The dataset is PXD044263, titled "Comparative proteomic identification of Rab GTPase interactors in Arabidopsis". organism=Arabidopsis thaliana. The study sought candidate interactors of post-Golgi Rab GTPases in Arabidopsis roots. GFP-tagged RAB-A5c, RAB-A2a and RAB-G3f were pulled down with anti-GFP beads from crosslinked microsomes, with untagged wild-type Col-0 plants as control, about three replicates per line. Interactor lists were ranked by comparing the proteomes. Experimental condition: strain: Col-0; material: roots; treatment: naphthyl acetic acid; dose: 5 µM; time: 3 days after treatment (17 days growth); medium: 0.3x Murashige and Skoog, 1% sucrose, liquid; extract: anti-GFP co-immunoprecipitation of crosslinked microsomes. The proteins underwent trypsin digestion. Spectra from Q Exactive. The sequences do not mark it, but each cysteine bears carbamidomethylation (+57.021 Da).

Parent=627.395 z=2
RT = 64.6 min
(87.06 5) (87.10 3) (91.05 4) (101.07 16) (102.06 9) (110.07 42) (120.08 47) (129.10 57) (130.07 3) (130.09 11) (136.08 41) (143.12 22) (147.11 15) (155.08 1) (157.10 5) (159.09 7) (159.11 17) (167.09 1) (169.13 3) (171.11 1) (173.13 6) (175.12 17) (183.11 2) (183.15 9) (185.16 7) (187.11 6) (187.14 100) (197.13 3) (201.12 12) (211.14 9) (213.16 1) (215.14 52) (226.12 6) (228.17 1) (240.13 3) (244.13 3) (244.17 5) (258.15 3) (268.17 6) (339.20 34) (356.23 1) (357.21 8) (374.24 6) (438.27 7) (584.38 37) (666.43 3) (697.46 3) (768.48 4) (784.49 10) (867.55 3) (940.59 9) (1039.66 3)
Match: TLVGVSLPIQVK
ID confidence: 99%
Elemental formula: C58H104N14O16 | Monoisotopic mass: 1252.7755 Da | Bonds covered: 7 of 11 | Observed mass: 1252.775 Da | Residues the ladder does not order: T1-L2, G4-V5, P8-I9, Q10-V11
Fragment ions: a2 = 187.14 | y1-H2O = 129.10 | b2 = 215.14 | y5 = 584.38 | internal PIQ = 339.20 | Q immonium = 101.07 | y1 = 147.11 | y1-NH3 = 130.09 | y7 = 784.49 | y9 = 940.59 | y3-NH3 = 357.21 | internal PIQV = 438.27 | y3 = 374.24 | internal GVS-H2O = 226.12 | y6 = 697.46 | b2-H2O = 197.13 | y10 = 1039.66 | internal GVS = 244.13 | y3-H2O = 356.23 | y2-H2O = 228.17